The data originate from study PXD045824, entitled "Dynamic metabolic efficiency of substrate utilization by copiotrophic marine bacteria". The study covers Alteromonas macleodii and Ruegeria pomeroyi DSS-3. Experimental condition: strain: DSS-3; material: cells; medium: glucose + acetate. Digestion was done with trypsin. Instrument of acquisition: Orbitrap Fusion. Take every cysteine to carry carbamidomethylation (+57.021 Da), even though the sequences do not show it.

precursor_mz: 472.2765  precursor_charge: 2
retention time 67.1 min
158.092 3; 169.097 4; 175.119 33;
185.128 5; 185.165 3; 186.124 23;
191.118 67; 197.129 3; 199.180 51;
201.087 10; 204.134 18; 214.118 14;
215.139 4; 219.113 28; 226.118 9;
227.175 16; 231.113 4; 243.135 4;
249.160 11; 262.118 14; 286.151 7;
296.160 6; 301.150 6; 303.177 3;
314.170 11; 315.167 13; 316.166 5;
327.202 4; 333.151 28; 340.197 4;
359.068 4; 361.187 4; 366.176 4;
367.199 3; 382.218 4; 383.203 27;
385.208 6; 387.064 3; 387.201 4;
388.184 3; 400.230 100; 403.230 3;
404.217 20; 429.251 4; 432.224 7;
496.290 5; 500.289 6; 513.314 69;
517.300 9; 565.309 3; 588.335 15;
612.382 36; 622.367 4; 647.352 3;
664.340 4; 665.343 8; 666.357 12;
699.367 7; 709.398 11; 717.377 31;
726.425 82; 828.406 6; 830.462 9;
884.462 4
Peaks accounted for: 204.134 y2, 404.217 y4, 517.300 y5, 588.335 y6, 717.377 y7, 830.462 y8, 227.175 b2, 186.124 y2-18, 315.167 y3-18, 699.367 y7-18, 199.180 a2, 296.160 int. LEA-18, 314.170 int. LEA, 385.208 int. EALA
Top hit: LLEALAEGK
Posterior probability: 99%
Modified residues: none | Molecular formula: C42H74N10O14 | Matched intensity: 25% | Source protein: Ribosomal RNA small subunit methyltransferase I (rsmI, Q5LWE3)
Apparently also in the isolation window: AFNVIPQR (2+), giving 175.119 y1, 219.113 b2, 303.177 y2, 400.230 y3, 432.224 b4, 513.314 y4, 612.382 y5, 726.425 y6